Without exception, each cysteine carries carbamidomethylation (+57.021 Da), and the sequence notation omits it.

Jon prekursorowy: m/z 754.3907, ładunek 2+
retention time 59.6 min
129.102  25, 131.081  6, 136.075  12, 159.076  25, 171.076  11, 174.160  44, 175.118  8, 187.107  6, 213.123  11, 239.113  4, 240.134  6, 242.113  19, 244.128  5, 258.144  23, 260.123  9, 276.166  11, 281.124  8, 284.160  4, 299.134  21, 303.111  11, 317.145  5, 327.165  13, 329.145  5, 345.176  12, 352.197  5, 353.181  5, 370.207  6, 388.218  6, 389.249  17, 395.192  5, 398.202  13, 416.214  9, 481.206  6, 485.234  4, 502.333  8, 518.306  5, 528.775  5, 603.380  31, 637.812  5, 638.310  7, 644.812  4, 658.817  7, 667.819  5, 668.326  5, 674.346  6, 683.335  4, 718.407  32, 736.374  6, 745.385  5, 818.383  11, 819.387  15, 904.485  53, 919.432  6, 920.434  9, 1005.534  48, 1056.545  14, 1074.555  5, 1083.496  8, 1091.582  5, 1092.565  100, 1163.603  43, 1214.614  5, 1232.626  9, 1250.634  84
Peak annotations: 175.118 y1, 276.166 y2, 389.249 y3, 502.333 y4, 603.380 y5, 718.407 y6, 904.485 y7, 1005.534 y8, 1092.565 y9, 1163.603 y10, 1250.634 y11, 159.076 b2, 258.144 b3, 345.176 b4, 416.214 b5, 1074.555 y9-H2O, 240.134 b3-H2O, 327.165 b4-H2O, 398.202 b5-H2O, 485.234 b6-H2O, 131.081 a2, 388.218 a5, 745.385 precursor-H2O^2, 187.107 internal-VS, 242.113 internal-AST-H2O, 244.128 internal-GVS, 260.123 internal-AST
Possible identities:
- TGVSASTWN[Deamidated]TIITR [almost certain]
Calculated monoisotopic mass: 1506.7678 Da
Share of listed intensity explained: 65%
Observed mass: 1506.767 Da
Stretches of unproven order: T1-G2

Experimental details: The sample: organism: Lactiplantibacillus plantarum; strain: PCM 2675; material: extracellular vesicles; medium: MRS agar. For digestion, trypsin was used. The instrument was Q Exactive HF.